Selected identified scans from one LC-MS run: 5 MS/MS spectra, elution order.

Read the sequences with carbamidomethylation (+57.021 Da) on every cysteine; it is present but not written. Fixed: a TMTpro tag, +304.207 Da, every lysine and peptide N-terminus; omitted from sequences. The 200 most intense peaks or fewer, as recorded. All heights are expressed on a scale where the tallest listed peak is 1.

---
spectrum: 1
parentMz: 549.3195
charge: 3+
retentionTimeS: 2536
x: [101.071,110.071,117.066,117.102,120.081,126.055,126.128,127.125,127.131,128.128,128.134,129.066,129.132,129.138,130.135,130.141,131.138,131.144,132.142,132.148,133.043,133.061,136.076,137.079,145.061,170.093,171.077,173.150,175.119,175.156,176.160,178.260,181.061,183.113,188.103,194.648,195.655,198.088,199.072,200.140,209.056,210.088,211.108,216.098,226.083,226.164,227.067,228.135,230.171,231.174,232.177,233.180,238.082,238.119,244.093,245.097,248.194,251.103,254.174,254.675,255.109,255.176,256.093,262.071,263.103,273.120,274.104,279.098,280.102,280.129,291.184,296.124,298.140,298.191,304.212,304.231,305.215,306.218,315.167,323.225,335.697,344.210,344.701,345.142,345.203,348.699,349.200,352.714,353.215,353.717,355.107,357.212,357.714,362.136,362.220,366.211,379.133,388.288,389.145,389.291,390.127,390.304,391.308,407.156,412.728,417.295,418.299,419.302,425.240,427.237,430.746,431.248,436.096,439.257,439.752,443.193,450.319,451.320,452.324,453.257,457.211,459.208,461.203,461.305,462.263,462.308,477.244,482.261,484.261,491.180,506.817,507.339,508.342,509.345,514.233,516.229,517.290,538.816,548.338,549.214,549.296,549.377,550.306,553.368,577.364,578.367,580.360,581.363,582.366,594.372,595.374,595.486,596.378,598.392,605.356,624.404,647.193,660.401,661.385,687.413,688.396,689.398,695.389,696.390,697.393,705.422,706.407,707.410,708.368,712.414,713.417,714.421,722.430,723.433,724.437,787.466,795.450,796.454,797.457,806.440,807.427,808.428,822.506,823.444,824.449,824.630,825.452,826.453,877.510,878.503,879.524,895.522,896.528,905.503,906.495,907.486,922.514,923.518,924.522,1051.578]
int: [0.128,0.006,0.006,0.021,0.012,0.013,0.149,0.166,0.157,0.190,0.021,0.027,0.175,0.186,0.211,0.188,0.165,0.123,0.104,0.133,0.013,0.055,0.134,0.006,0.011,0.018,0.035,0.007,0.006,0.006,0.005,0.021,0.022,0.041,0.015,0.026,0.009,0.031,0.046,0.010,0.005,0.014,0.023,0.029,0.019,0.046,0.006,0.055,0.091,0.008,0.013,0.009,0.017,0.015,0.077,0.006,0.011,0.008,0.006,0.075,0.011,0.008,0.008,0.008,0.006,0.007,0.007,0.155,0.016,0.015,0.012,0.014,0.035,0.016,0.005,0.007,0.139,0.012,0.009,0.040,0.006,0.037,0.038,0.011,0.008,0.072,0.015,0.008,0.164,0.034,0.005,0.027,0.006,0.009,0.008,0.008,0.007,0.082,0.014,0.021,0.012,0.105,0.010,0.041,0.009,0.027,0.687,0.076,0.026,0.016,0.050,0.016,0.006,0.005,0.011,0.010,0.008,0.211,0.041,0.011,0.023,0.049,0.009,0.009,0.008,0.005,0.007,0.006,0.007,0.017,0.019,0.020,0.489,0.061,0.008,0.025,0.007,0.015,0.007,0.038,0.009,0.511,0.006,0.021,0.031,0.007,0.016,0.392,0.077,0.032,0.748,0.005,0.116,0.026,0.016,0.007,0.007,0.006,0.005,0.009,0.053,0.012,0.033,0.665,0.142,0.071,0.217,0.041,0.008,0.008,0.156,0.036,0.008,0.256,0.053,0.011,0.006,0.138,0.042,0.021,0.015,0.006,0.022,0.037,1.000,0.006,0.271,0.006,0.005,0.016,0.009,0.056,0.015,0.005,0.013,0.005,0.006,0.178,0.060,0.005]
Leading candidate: IYDQVQSGK (confidence 0.99)
Molecular formula: C61[13C]14H122N14[15N]4O22 | Calculated monoisotopic mass: 1644.9332 Da | Explained intensity: 78% | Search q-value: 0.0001
Interpreted peaks: 451.320 [y1] | 226.164 [y1^2+] | 508.342 [y2] | 254.675 [y2^2+] | 595.374 [y3] | 298.191 [y3^2+] | 723.433 [y4] | 362.220 [y4^2+] | 822.506 [y5] | 418.299 [b1] | 581.363 [b2] | 696.390 [b3] | 824.449 [b4] | 923.518 [b5] | 1051.578 [b6] | 577.364 [y3-H2O] | 705.422 [y4-H2O] | 706.407 [y4-NH3] | 353.215 [y4-H2O^2+] | 806.440 [b4-H2O] | 807.427 [b4-NH3] | 905.503 [b5-H2O] | 906.495 [b5-NH3] | 390.304 [a1] | 553.368 [a2] | 796.454 [a4] | 895.522 [a5] | 117.066 [int SG-CO] | 145.061 [int SG] | 188.103 [int QS-CO] | 198.088 [int QS-H2O] | 200.140 [int QV-CO] | 216.098 [int QS] | 228.135 [int QV] | 244.093 [int DQ] | 251.103 [int YD-CO] | 255.109 [int QSG-H2O] | 273.120 [int QSG] | 279.098 [int YD] | 315.167 [int VQS] | 407.156 [int YDQ] | 101.071 [Q immonium] | 136.076 [Y immonium] | 305.215 [whole tag] | 126.128 [reporter] | 127.125 [reporter] | 127.131 [reporter] | 128.128 [reporter] | 128.134 [reporter] | 129.132 [reporter] | 129.138 [reporter] | 130.135 [reporter] | 130.141 [reporter] | 131.138 [reporter] | 131.144 [reporter] | 132.142 [reporter] | 132.148 [reporter] | 137.079 [Y immonium isotope] | 245.097 [int DQ isotope] | 255.176 [y2^2+ isotope] | 280.102 [int YD isotope] | 306.218 [whole tag isotope] | 353.717 [y4-H2O^2+ isotope] | 391.308 [a1 isotope] | 419.302 [b1 isotope] | 452.324 [y1 isotope] | 509.345 [y2 isotope] | 578.367 [y3-H2O isotope] | 582.366 [b2 isotope] | 596.378 [y3 isotope] | 697.393 [b3 isotope] | 707.410 [y4-NH3 isotope] | 724.437 [y4 isotope] | 797.457 [a4 isotope] | 808.428 [b4-NH3 isotope] | 825.452 [b4 isotope] | 826.453 [b4 2nd isotope] | 896.528 [a5 isotope] | 924.522 [b5 isotope]

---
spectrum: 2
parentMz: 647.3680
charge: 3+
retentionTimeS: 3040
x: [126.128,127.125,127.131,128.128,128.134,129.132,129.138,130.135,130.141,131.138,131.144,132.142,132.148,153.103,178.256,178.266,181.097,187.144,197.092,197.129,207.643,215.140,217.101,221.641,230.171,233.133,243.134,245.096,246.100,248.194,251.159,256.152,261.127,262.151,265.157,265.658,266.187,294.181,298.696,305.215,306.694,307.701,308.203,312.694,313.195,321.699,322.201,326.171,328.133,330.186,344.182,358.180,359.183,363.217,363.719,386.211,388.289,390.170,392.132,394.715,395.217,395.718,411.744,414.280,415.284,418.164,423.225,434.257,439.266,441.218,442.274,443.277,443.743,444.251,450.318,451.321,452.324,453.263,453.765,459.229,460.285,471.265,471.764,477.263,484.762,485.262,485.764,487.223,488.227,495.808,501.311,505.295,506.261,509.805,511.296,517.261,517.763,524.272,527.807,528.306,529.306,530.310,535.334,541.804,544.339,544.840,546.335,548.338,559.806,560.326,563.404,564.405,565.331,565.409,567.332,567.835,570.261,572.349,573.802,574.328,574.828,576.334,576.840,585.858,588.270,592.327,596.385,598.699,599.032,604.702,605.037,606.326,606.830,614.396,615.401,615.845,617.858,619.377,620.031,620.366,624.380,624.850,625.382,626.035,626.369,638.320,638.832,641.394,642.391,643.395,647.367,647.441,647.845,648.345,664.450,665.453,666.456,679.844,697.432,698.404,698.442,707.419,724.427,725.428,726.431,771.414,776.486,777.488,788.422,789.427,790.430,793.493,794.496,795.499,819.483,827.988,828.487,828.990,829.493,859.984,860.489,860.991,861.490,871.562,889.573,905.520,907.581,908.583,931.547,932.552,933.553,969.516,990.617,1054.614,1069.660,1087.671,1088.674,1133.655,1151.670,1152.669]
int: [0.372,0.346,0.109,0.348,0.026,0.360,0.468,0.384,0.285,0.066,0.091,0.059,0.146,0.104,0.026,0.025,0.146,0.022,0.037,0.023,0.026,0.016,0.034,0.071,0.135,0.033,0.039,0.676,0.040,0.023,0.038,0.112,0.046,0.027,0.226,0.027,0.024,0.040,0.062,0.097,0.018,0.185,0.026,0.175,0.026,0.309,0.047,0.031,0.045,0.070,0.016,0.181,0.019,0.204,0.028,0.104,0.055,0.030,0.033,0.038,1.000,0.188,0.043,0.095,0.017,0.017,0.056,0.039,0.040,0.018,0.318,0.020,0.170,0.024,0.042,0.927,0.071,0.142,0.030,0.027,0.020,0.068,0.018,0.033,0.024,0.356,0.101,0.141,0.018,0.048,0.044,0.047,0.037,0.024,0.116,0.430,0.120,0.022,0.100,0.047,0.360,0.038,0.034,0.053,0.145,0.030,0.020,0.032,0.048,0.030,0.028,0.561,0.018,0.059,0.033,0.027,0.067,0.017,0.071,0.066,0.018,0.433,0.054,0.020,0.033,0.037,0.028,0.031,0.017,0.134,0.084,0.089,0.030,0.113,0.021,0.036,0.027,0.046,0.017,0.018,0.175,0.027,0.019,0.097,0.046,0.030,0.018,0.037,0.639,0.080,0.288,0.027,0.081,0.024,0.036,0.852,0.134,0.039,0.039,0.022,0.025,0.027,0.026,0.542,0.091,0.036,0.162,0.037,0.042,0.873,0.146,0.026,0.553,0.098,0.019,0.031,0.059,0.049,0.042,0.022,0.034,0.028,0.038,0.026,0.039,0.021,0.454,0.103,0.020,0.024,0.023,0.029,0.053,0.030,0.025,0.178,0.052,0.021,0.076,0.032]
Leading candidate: HSLM[+15.9949]PM[+15.9949]LETLK (confidence 0.99)
Molecular formula: C73[13C]14H148N16[15N]4O24S2 | Calculated monoisotopic mass: 1939.0768 Da | Explained intensity: 79% | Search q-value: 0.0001 | Protein match: Apolipoprotein A-I (Apoa1, Q00623)
Interpreted peaks: 451.321 [y1] | 564.405 [y2] | 665.453 [y3] | 794.496 [y4] | 907.581 [y5] | 1054.614 [y6] | 527.807 [y6^2+] | 1151.670 [y7] | 576.334 [y7^2+] | 471.265 [y9^3+] | 442.274 [b1] | 221.641 [b1^2+] | 529.306 [b2] | 265.157 [b2^2+] | 642.391 [b3] | 321.699 [b3^2+] | 789.427 [b4] | 395.217 [b4^2+] | 443.743 [b5^2+] | 517.261 [b6^2+] | 573.802 [b7^2+] | 638.320 [b8^2+] | 647.441 [y3-H2O] | 776.486 [y4-H2O] | 889.573 [y5-H2O] | 990.617 [y6-CH4SO] | 1087.671 [y7-CH4SO] | 1133.655 [y7-H2O] | 544.339 [y7-CH4SO^2+] | 567.332 [y7-H2O^2+] | 511.296 [b2-H2O] | 256.152 [b2-H2O^2+] | 624.380 [b3-H2O] | 312.694 [b3-H2O^2+] | 725.428 [b4-CH4SO] | 771.414 [b4-H2O] | 386.211 [b4-H2O^2+] | 969.516 [b6-CH4SO] | 679.844 [b9-H2O^2+] | 414.280 [a1] | 501.311 [a2] | 614.396 [a3] | 626.035 [p-CH4SO^3+] | 647.367 [p^3+] | 187.144 [int TL-CO] | 197.129 [int TL-H2O] | 215.140 [int TL] | 217.101 [int M[+15.9949]P-CO] | 233.133 [int LM[+15.9949]-CO] | 243.134 [int LE] | 245.096 [int M[+15.9949]P] | 261.127 [int LM[+15.9949]] | 326.171 [int LET-H2O] | 344.182 [int LET] | 358.180 [int LM[+15.9949]P] | 390.170 [int M[+15.9949]LE] | 392.132 [int M[+15.9949]PM[+15.9949]] | 487.223 [int PM[+15.9949]LE] | 588.270 [int PM[+15.9949]LET] | 305.215 [whole tag] | 126.128 [reporter] | 127.125 [reporter] | 127.131 [reporter] | 128.128 [reporter] | 128.134 [reporter] | 129.132 [reporter] | 129.138 [reporter] | 130.135 [reporter] | 130.141 [reporter] | 131.138 [reporter] | 131.144 [reporter] | 132.142 [reporter] | 132.148 [reporter] | 246.100 [int M[+15.9949]P isotope] | 265.658 [b2^2+ isotope] | 313.195 [b3-H2O^2+ isotope] | 322.201 [b3^2+ isotope] | 359.183 [int LM[+15.9949]P isotope] | 395.718 [b4^2+ isotope] | 415.284 [a1 isotope] | 443.277 [b1 isotope] | 452.324 [y1 isotope] | 488.227 [int PM[+15.9949]LE isotope] | 517.763 [b6^2+ isotope] | 528.306 [y6^2+ isotope] | 530.310 [b2 isotope] | 544.840 [y7-CH4SO^2+ isotope] | 565.409 [y2 isotope] | 567.835 [y7-H2O^2+ isotope] | 576.840 [y7^2+ isotope] | 615.401 [a3 isotope] | 625.382 [b3-H2O isotope] | 626.369 [p-CH4SO^3+ isotope] | 643.395 [b3 isotope] | 666.456 [y3 isotope] | 726.431 [b4-CH4SO isotope] | 777.488 [y4-H2O isotope] | 790.430 [b4 isotope] | 795.499 [y4 isotope] | 908.583 [y5 isotope] | 1088.674 [y7-CH4SO isotope] | 1152.669 [y7 isotope]

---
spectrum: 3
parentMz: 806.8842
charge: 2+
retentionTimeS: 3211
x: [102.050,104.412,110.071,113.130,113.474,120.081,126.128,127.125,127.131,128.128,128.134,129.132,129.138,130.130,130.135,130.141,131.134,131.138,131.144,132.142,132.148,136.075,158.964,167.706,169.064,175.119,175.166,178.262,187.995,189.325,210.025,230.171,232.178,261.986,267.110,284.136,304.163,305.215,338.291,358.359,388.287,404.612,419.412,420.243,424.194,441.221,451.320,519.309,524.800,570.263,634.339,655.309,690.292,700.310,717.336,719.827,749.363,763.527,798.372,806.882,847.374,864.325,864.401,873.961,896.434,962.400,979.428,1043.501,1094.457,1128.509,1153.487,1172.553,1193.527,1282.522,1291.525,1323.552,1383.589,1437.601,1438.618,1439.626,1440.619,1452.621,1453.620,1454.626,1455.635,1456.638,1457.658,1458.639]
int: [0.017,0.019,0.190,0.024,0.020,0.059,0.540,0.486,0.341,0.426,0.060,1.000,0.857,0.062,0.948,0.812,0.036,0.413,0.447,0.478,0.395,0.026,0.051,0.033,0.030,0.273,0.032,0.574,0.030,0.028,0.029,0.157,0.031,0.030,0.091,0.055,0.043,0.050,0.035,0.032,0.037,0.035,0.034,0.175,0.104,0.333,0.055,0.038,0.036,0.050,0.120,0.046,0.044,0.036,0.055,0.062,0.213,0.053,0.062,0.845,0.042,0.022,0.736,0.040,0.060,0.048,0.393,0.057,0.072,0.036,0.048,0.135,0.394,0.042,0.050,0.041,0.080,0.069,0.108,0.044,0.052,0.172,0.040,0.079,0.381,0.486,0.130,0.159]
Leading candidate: DVDDFFEHER (confidence 0.99)
Molecular formula: C65[13C]7H102N16[15N]2O24 | Calculated monoisotopic mass: 1611.7490 Da | Explained intensity: 77% | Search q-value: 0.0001 | Protein match: Sorting nexin-6 (Snx6, Q6P8X1)
Interpreted peaks: 175.119 [y1] | 304.163 [y2] | 441.221 [y3] | 570.263 [y4] | 717.336 [y5] | 864.401 [y6] | 979.428 [y7] | 1094.457 [y8] | 1193.527 [y9] | 420.243 [b1] | 519.309 [b2] | 634.339 [b3] | 749.363 [b4] | 896.434 [b5] | 1043.501 [b6] | 1172.553 [b7] | 655.309 [b8^2+] | 719.827 [b9^2+] | 424.194 [y3-NH3] | 700.310 [y5-NH3] | 847.374 [y6-NH3] | 962.400 [y7-NH3] | 798.372 [p-NH3^2+] | 806.882 [p^2+] | 267.110 [int EH] | 110.071 [H immonium] | 120.081 [F immonium] | 305.215 [whole tag] | 126.128 [reporter] | 127.125 [reporter] | 127.131 [reporter] | 128.128 [reporter] | 128.134 [reporter] | 129.132 [reporter] | 129.138 [reporter] | 130.130 [reporter] | 130.135 [reporter] | 130.141 [reporter] | 131.134 [reporter] | 131.138 [reporter] | 131.144 [reporter] | 132.142 [reporter] | 132.148 [reporter]

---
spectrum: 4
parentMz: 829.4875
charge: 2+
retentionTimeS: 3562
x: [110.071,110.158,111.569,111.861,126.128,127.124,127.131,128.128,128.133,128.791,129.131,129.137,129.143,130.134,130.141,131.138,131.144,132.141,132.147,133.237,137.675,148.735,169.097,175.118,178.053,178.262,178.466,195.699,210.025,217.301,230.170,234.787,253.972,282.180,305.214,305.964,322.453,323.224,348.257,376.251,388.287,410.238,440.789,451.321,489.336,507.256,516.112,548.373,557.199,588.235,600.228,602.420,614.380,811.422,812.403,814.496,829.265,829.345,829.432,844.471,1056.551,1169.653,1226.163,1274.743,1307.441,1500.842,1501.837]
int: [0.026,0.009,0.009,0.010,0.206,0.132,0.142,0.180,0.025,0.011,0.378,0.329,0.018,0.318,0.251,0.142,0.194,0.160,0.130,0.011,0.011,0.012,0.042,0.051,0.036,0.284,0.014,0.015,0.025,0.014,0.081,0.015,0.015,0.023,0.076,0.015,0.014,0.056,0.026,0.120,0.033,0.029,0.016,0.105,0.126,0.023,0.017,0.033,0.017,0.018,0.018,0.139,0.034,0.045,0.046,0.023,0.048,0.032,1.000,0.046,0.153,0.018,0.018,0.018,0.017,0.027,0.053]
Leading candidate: ALLPDTEYK (confidence 0.99)
Molecular formula: C64[13C]14H126N12[15N]4O22 | Calculated monoisotopic mass: 1656.9584 Da | Explained intensity: 60% | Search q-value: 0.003 | Protein match: Collagen alpha-1(XIV) chain (Col14a1, Q80X19)
Interpreted peaks: 451.321 [y1] | 614.380 [y2] | 844.471 [y4] | 1056.551 [y6] | 376.251 [b1] | 489.336 [b2] | 602.420 [b3] | 814.496 [b5] | 348.257 [a1] | 305.214 [whole tag] | 126.128 [reporter] | 127.124 [reporter] | 127.131 [reporter] | 128.128 [reporter] | 128.133 [reporter] | 129.131 [reporter] | 129.137 [reporter] | 129.143 [reporter] | 130.134 [reporter] | 130.141 [reporter] | 131.138 [reporter] | 131.144 [reporter] | 132.141 [reporter] | 132.147 [reporter]

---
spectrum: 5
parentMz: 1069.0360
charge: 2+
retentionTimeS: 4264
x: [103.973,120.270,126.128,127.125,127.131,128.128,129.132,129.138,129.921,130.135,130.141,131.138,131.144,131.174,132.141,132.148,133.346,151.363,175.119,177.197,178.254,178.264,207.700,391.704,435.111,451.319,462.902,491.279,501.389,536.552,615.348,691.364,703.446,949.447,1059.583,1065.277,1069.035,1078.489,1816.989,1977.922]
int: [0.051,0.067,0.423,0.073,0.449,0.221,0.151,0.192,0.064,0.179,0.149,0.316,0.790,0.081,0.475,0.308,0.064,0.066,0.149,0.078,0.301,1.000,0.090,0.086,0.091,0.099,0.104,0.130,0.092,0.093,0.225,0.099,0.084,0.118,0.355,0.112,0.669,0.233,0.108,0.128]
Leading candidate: GEAEEEEPFSLPLTER (confidence 0.90)
Molecular formula: C87[13C]7H146N20[15N]2O34 | Calculated monoisotopic mass: 2136.0547 Da | Explained intensity: 67% | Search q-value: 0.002 | Protein match: Titin (Ttn, A2ASS6)
Interpreted peaks: 175.119 [y1] | 615.348 [y5] | 1059.583 [y9] | 491.279 [b2] | 691.364 [b4] | 949.447 [b6] | 1078.489 [b7] | 1069.035 [p^2+] | 126.128 [reporter] | 127.125 [reporter] | 127.131 [reporter] | 128.128 [reporter] | 129.132 [reporter] | 129.138 [reporter] | 130.135 [reporter] | 130.141 [reporter] | 131.138 [reporter] | 131.144 [reporter] | 132.141 [reporter] | 132.148 [reporter]

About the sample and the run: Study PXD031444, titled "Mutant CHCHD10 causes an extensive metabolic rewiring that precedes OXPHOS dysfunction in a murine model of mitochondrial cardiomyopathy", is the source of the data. The sample was prepared from Mus musculus. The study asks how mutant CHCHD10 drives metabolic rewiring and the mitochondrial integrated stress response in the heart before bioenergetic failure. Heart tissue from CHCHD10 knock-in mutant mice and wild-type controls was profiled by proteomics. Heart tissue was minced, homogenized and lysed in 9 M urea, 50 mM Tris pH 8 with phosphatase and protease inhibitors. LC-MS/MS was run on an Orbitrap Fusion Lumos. Recorded for this sample: material: heart. Cleaved with trypsin. Acquired on Orbitrap Fusion Lumos with HCD.